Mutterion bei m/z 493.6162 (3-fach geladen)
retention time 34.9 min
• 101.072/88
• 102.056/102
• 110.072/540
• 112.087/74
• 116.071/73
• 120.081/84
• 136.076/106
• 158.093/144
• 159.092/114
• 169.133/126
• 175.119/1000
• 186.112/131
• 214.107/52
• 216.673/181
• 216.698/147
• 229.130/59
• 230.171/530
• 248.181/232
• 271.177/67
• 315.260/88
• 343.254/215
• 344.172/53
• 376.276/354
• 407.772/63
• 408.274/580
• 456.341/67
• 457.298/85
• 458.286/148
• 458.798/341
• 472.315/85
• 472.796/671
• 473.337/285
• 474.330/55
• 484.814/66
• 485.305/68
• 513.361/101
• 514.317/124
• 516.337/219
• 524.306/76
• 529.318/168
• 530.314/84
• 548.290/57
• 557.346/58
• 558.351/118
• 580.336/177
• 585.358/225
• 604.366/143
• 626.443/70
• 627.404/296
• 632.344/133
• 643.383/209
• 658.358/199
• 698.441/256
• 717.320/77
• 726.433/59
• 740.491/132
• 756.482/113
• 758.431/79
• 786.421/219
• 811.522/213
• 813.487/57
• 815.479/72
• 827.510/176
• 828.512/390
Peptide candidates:
1. [+229.1629]-DIAEQLGM[+15.9949]K[+229.1629] - very likely, 90%
PTMs: a TMT 6/10/11-plex tag on the N-terminus, oxidation on M8 and a TMT 6/10/11-plex tag on K9
Formula: C58[13C]8H113N13[15N]2O20S
Calculated mass: 1477.8216 Da
Matched intensity: 20%
Precursor neutral mass: 1477.827 Da
Order not fixed by the main ion series: D1-I2, G7-M8
Fragment annotation:
imm(Q)	101.072
imm(E)	102.056
intact tag	230.171
y1	376.276
b2	458.286
y3-64	516.337
b3	529.318
y3	580.336
b4	658.358
a5	758.431
b5	786.421

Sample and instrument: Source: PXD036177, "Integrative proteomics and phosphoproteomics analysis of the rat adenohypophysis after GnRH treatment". Biological source: Rattus norvegicus. Sample conditions: material: adenohypophysis; multiplexed conditions: negative control and GnRH (gonadorelin) treated. The protein sample was treated with trypsin for digestion. Instrument and fragmentation method: Q Exactive HF, HCD.